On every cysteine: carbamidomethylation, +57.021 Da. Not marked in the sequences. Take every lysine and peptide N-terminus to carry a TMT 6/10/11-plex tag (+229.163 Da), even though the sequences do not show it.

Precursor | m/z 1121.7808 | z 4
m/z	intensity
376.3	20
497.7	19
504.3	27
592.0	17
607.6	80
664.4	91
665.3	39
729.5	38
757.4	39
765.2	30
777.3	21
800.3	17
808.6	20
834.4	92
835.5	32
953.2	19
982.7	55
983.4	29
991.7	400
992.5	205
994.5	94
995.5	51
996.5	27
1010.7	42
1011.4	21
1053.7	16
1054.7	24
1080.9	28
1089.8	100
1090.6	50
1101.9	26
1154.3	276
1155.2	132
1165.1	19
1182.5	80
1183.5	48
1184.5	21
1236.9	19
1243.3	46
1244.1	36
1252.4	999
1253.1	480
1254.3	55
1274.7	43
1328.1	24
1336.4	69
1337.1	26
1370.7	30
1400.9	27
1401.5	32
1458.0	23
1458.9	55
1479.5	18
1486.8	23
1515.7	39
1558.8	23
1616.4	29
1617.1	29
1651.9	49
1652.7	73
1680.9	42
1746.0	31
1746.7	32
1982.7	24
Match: SEPVDVKPFASCEDSEAPVPAEDGGSDAGMCGLCQK
Match probability: 99%
Modified residues: only the fixed ones; Mass error: +1.0 ppm; Bonds covered: 20 of 35; Protein: PAS domain-containing serine/threonine-protein kinase (PASK, Q96RG2); Residues: 535-570; Protein's organism: Homo sapiens; Residues the ladder does not order: S1-D5, V6-K7, P8-F9, S11-D14, S15-A17, P18-V19, P20-A21, D23-G24, G29-M30
Explained peaks:
376.3	20	y1
497.7	19	unknown
504.3	27	y2
592.0	17	unknown
607.6	80	b7^2
664.4	91	y3
665.3	39	y3 iso1
729.5	38	unknown
757.4	39	b5
765.2	30	b10^2
777.3	21	y4
800.3	17	unknown
808.6	20	unknown
834.4	92	y5
835.5	32	y5 iso1
953.2	19	unknown
982.7	55	unknown
983.4	29	unknown
991.7	400	y17^2
992.5	205	unknown
994.5	94	y6
995.5	51	y6 iso1
996.5	27	unknown
1010.7	42	b14^2
1011.4	21	unknown
1053.7	16	unknown
1054.7	24	unknown
1080.9	28	unknown
1089.8	100	y19^2
1090.6	50	unknown
1101.9	26	unknown
1154.3	276	b17^2
1155.2	132	unknown
1165.1	19	unknown
1182.5	80	y8
1183.5	48	y8 iso1
1184.5	21	unknown
1236.9	19	unknown
1243.3	46	unknown
1244.1	36	unknown
1252.4	999	b19^2
1253.1	480	unknown
1254.3	55	unknown
1274.7	43	unknown
1328.1	24	unknown
1336.4	69	b21^2
1337.1	26	unknown
1370.7	30	unknown
1400.9	27	b22^2
1401.5	32	unknown
1458.0	23	b9
1458.9	55	unknown
1479.5	18	unknown
1486.8	23	b24^2
1515.7	39	b25^2
1558.8	23	b26^2
1616.4	29	b27^2
1617.1	29	unknown
1651.9	49	b28^2
1652.7	73	unknown
1680.9	42	unknown
1746.0	31	b30^2
1746.7	32	unknown
1982.7	24	unknown

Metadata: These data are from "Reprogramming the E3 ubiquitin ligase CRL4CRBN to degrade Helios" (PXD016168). Sampled organism(s): Homo sapiens. Recorded for this sample: run type: fraction series; strain: Jurkat; material: cells; health: T-cell acute lymphoblastic leukemia cell line; time: 4 hours; tmt channels: vehicle (DMSO) x3, ALV1 1 µM, ALV2 1 µM; fraction: 1. The protein sample was treated with trypsin for digestion. Instrument: Orbitrap Fusion Lumos; fragmentation: CID. Fragments were measured at unit resolution, so match them within 0.5 m/z.